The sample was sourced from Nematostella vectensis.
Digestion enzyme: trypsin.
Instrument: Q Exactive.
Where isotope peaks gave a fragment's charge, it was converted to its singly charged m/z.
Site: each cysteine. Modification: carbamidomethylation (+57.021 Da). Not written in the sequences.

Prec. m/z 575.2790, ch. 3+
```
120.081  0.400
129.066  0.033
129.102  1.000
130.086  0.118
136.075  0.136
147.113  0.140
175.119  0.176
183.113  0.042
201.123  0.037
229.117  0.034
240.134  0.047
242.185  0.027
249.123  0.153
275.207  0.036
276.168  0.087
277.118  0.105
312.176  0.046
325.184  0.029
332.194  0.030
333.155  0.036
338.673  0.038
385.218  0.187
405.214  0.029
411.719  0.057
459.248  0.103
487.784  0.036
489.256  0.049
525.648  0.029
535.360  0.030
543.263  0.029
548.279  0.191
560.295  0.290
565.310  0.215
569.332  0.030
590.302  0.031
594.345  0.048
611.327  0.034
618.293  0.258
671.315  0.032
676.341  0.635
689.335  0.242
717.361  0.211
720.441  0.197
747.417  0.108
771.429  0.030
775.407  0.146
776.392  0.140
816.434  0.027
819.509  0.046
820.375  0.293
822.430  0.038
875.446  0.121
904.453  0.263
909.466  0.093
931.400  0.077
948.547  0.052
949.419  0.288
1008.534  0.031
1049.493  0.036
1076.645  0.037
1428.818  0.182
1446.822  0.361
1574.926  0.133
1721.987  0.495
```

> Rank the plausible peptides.
RLDYQVEMETFHR (prob. 0.99)

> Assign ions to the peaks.
Imm-F	120.081
Imm-Y	136.075
y(1)	175.119
int. LD-CO	201.123
int. LD	229.117
int. TF	249.123
y(2)	312.176
b(5)^2+	338.673
b(3)	385.218
y(3)	459.248
y(4)-NH3	543.263
b(4)	548.279
y(4)	560.295
y(5)-H2O	671.315
b(5)	676.341
y(5)	689.335
a(6)	747.417
b(6)	775.407
y(6)	820.375
b(7)	904.453
y(7)-H2O	931.400
y(7)	949.419

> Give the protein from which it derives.
ATP synthase subunit b (NEMVEDRAFT_v1g203782, A7RXX3), residues 188 to 200.

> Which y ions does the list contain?
y1, y2, y3, y4, y5, y6 and y7.

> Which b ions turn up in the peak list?
b3, b4, b5, b6 and b7.

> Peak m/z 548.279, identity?
m/z 548.279 is identified as b(4), representing the first 4 residues (RLDY), charge 1+.